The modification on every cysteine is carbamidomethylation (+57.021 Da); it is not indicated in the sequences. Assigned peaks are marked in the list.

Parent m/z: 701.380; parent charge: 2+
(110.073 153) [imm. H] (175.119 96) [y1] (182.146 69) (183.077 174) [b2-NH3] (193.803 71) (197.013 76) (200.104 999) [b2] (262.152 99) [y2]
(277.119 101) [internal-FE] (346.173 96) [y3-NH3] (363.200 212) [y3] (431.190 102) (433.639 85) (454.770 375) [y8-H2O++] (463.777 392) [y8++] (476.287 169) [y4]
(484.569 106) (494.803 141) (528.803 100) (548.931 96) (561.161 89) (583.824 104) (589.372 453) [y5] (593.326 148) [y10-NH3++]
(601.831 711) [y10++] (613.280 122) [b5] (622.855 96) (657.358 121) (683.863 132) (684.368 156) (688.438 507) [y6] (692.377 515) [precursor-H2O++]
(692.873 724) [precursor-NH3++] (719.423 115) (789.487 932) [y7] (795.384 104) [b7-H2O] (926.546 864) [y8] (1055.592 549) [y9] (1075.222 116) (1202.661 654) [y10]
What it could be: {"AQFEHTVLITSR": 0.99}
Calculated monoisotopic mass: 1400.7412 Da
Share of listed intensity explained: 84%
Bonds covered: 10 of 11
Protein match: Methionine aminopeptidase 1D, mitochondrial (METAP1D, Q6UB28)
Position in protein: 312-323
Organism: Homo sapiens
Residues whose order the peaks leave open: A1-Q2

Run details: The sample analysed here came from Homo sapiens. Fragmented using HCD.